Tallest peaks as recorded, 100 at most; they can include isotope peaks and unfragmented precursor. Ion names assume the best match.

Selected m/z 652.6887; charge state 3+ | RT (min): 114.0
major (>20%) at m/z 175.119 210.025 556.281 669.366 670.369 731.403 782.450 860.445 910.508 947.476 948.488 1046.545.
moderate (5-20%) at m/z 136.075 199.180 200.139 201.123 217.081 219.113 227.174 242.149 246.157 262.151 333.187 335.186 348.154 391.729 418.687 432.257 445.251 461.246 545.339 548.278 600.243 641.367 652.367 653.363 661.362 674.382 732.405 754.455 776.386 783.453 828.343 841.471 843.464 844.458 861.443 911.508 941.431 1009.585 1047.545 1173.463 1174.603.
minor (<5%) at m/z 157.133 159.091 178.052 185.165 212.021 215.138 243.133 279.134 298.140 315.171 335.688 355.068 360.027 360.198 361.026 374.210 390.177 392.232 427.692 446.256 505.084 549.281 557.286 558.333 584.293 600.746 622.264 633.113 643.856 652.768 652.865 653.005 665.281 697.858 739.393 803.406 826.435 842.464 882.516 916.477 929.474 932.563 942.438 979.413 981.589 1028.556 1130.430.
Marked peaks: 175.12 y1 +R, 262.15 y2 +S, 333.19 y3 +A, 432.26 y4 +V, 545.34 y5 +L, 674.38 y6 +E, 731.40 y7 +G, 860.45 y8 +E, 947.48 y9 +S, 1046.55 y10 +V, 1174.60 y11 +Q, 556.28 b6, 669.37 b7 +L, 335.19 b7(2+), 782.45 b8 +L, 391.73 b8(2+), 910.51 b9 +Q, 1009.59 b10 +V, 929.47 y9-H2O, 641.37 a7, 754.46 a8, 882.52 a9, 199.18 int LL-CO, 215.14 int EL-CO, 217.08 int SE, 227.17 int LL, 242.15 int LQ, 243.13 int EL, 335.69 b7(2+) M+1, 392.23 b8(2+) M+1, 557.29 b6 M+1, 670.37 b7 M+1, 732.41 y7 M+1, 783.45 b8 M+1, 861.44 y8 M+1, 911.51 b9 M+1, 948.49 y9 M+1, 1047.55 y10 M+1
First choice: ARDAAALLQVSEGELVASR [99%]
Mods: none
Formula: C82H142N26O29
Calculated monoisotopic mass: 1955.0436 Da
Error: +0.3 ppm
Share of listed intensity explained: 69%
Cleavages seen: 13 of 18
Source protein: Probable hemin degrading factor (PA4709, Q9HV89)
Protein positions: 30-48

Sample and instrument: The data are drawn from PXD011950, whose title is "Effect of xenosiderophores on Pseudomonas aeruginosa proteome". Sample from Pseudomonas aeruginosa PAO1. Recorded for this sample: strain: PAO1; material: cell lysate; medium: iron-starvation medium. enzyme=trypsin. The peptides were measured on Q Exactive.